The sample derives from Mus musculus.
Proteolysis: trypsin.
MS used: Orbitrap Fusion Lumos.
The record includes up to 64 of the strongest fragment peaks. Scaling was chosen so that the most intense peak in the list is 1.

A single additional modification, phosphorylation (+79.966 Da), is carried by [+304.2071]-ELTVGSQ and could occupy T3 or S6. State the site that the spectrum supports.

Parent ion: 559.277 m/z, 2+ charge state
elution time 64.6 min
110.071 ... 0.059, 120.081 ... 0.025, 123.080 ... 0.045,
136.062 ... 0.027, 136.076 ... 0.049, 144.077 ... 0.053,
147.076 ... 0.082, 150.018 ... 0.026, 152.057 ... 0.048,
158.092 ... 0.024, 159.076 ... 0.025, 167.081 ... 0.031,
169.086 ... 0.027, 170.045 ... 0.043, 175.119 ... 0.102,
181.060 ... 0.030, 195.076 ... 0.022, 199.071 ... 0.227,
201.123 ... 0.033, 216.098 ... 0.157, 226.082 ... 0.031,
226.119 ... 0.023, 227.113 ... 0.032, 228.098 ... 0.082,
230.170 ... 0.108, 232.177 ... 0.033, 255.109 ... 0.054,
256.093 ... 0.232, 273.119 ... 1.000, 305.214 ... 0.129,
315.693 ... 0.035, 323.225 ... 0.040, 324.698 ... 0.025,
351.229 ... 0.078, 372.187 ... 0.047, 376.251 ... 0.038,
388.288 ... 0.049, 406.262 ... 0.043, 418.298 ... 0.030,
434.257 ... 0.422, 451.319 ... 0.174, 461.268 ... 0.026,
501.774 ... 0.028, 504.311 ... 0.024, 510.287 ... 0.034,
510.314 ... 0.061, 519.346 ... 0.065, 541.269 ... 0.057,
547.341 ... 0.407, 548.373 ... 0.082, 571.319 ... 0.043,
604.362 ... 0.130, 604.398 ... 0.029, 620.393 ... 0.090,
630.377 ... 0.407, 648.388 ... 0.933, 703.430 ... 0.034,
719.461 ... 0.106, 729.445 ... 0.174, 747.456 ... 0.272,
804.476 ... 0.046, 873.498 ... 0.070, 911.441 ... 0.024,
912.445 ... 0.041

Modified at S6: [+304.2071]-ELTVGS[+79.9663]Q. The ion evidence from b3 at 648.388, b4 at 747.456 and b5 at 804.476 matches a modified S6 and not a modification on T3.

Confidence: very strong, 99%
What each peak is:
  147.076 y1
  201.123 int. TV
  216.098 y2-H3PO4
  273.119 y3-H3PO4
  305.214 whole tag
  372.187 y4-H3PO4
  406.262 a1
  434.257 b1
  510.287 precursor-H3PO4++
  519.346 a2
  547.341 b2
  620.393 a3
  630.377 b3-H2O
  648.388 b3
  719.461 a4
  729.445 b4-H2O
  747.456 b4
  804.476 b5
  873.498 b6-H3PO4